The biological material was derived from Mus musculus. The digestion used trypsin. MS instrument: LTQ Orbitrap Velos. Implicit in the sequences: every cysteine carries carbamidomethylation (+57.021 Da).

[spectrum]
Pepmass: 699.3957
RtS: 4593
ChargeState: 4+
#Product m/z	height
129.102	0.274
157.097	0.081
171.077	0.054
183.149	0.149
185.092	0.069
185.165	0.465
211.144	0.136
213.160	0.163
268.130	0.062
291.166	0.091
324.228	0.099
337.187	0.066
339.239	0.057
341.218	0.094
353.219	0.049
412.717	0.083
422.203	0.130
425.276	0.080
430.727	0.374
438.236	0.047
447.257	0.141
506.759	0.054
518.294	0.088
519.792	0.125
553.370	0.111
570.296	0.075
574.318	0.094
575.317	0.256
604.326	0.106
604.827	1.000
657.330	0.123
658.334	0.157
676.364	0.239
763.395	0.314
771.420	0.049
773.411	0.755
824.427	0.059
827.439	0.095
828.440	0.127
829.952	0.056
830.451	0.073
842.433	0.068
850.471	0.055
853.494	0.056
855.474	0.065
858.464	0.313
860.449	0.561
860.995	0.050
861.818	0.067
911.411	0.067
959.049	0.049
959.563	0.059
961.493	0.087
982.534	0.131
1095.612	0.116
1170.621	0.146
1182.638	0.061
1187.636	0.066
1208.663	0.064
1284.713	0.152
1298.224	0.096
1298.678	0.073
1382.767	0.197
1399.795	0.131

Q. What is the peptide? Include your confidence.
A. VIQLNREELSSLKPILTPSTGAGVGSK
ID confidence: 99%
Alternative assignments: none

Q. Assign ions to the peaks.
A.
129.102: y1-H2O
157.097: int GV
183.149: int PI-CO
185.092: int PS
185.165: a2
211.144: int PI
213.160: b2
291.166: y3
324.228: int PIL
339.239: int LKP
341.218: b3
425.276: int PILT
430.727: y10^2
447.257: y5
518.294: y6
575.317: y7
676.364: y8
763.395: y9
842.433: y10-H2O
853.494: b7
860.449: y10
860.995: b15^2
959.563: b17-NH3^2
961.493: y11
982.534: b8
1095.612: b9
1182.638: b10
1284.713: y14
1382.767: b12

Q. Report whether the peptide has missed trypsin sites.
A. Count: 1. Location: after R6.

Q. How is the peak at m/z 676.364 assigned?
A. That's y8 at m/z 676.364, in other words the last 8 residues (TGAGVGSK), charge 1+.

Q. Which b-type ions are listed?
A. b2, b3, b7, b8, b9, b10, b12 and b15.

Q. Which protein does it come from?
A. Collagen alpha-3(VI) chain (Col6a3, E9PWQ3), residues 1202 to 1228.